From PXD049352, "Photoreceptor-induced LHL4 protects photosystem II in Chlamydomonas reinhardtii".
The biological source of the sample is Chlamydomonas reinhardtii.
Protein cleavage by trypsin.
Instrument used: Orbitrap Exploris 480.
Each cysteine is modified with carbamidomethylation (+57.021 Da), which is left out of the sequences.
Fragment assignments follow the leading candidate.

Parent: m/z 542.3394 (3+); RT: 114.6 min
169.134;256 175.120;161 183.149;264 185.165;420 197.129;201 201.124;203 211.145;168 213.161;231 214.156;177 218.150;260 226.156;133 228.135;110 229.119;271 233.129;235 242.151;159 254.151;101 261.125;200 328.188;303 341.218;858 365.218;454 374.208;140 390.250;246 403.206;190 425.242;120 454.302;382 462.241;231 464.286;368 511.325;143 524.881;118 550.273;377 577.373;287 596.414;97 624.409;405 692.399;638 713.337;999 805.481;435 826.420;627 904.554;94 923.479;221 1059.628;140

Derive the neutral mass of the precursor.
1623.996 Da, i.e. (m/z − 1.00728) × 3.

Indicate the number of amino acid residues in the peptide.
Residues: 15.

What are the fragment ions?
y2 218.150, y3 365.218, y4 464.286, y5 577.373, y6 692.399, y7 805.481, y8 904.554, b2 213.161, b3 341.218, b4 454.302, b6 624.409, y2-NH3 201.124, a2 185.165, a6 596.414, int PV-CO 169.134, int PV 197.129, int QI-CO 214.156, int VQ 228.135, int LD 229.119, int QI 242.151, int GPV 254.151, int VLD 328.188, int PVLD 425.242

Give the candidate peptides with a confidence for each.
IVQIIGPVLDIVFAK 99%

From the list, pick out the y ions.
y2, y3, y4, y5, y6, y7 and y8.

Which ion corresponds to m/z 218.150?
m/z 218.150 is due to y2, that is, the last 2 residues (AK), charge 1+.

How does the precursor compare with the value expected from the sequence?
With a calculated m/z of 542.3394, the error comes to 0.0 ppm.

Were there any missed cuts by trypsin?
None were missed.